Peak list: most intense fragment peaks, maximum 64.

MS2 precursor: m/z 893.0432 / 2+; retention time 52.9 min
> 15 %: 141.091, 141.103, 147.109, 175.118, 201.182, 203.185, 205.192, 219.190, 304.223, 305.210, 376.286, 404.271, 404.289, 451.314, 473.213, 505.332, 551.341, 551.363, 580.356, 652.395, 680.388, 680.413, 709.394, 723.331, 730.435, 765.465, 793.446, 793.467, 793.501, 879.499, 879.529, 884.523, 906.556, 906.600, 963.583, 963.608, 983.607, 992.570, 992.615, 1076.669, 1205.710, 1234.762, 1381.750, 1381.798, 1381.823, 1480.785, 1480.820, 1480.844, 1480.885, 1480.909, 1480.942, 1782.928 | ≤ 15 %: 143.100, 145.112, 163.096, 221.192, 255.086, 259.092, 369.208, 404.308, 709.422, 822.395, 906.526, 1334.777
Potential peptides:
1. [iTRAQ8plex]-VFEILGIEEK[iTRAQ8plex], confident, 99%
Modifications: an iTRAQ 8-plex tag on the N-terminus and an iTRAQ 8-plex tag on K10
Cleavages seen: 9 of 9
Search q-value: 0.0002
Order taken from the database: none
What each peak is: 451.314 y_1, 580.356 y_2, 709.394 y_3, 879.499 y_5, 992.570 y_6, 1381.798 y_9, 404.289 b_1, 551.341 b_2, 680.388 b_3, 793.467 b_4, 906.556 b_5, 963.583 b_6, 1076.669 b_7, 1205.710 b_8, 1334.777 b_9, 376.286 a_1, 652.395 a_3, 884.523 p-NH3++, 305.210 whole tag

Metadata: The sample is from Arachis hypogaea. Protease: trypsin. What were the spectra measured on? TripleTOF 5600.